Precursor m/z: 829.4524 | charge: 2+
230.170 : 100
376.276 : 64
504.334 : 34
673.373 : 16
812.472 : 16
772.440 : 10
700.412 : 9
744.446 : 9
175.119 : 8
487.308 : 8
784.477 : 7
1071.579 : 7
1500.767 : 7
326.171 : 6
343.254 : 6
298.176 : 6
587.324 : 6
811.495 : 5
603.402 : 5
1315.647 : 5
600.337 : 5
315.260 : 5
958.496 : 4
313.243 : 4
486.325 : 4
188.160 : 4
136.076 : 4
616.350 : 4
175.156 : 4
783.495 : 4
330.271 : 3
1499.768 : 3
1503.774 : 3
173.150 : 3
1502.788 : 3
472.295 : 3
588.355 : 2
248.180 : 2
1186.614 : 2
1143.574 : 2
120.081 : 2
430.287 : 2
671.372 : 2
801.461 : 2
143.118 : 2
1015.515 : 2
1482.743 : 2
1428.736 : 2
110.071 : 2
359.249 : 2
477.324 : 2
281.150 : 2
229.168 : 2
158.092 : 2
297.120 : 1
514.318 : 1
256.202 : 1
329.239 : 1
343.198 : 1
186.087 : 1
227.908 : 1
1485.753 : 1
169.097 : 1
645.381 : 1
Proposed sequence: (tmt)-IEDLEEGQQVIR
Est. probability: 90%
PTMs: a TMT 6/10/11-plex tag on the N-terminus
Matched intensity: 36%
From protein: Cytoskeleton-associated protein 5 (CKAP5, Q14008)
Protein positions: 1655-1666
Species: Homo sapiens
Stretches of unproven order: Q9-I11
Fragment matches:
230.170 : 100 cleaved tag
376.276 : 64 n/a
504.334 : 34 n/a
673.373 : 16 n/a
812.472 : 16 n/a
772.440 : 10 n/a
700.412 : 9 b4+
744.446 : 9 n/a
175.119 : 8 y1+
487.308 : 8 n/a
784.477 : 7 n/a
1071.579 : 7 y9+
1500.767 : 7 n/a
326.171 : 6 n/a
343.254 : 6 b1+
298.176 : 6 n/a
587.324 : 6 b3+
811.495 : 5 n/a
603.402 : 5 n/a
1315.647 : 5 y11+
600.337 : 5 n/a
315.260 : 5 a1+
958.496 : 4 b6+
313.243 : 4 n/a
486.325 : 4 n/a
188.160 : 4 n/a
136.076 : 4 n/a
616.350 : 4 n/a
175.156 : 4 n/a
783.495 : 4 n/a
330.271 : 3 n/a
1499.768 : 3 n/a
1503.774 : 3 n/a
173.150 : 3 n/a
1502.788 : 3 n/a
472.295 : 3 b2+
588.355 : 2 n/a
248.180 : 2 n/a
1186.614 : 2 y10+
1143.574 : 2 b8+
120.081 : 2 n/a
430.287 : 2 n/a
671.372 : 2 n/a
801.461 : 2 n/a
143.118 : 2 n/a
1015.515 : 2 b7+
1482.743 : 2 n/a
1428.736 : 2 n/a
110.071 : 2 n/a
359.249 : 2 n/a
477.324 : 2 n/a
281.150 : 2 n/a
229.168 : 2 n/a
158.092 : 2 y1-NH3+
297.120 : 1 n/a
514.318 : 1 n/a
256.202 : 1 n/a
329.239 : 1 n/a
343.198 : 1 n/a
186.087 : 1 n/a
227.908 : 1 n/a
1485.753 : 1 n/a
169.097 : 1 n/a
645.381 : 1 n/a

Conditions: Origin (species): Homo sapiens. Sample conditions: strain: HEK293; material: cell lysate; treatment: anti-myc co-immunoprecipitation (PMP22 bait); extract: anti-myc immunoprecipitate; method: TMT 6-plex, MudPIT LC-MS/MS. The sample was digested using trypsin. The peptide ions were fragmented by HCD.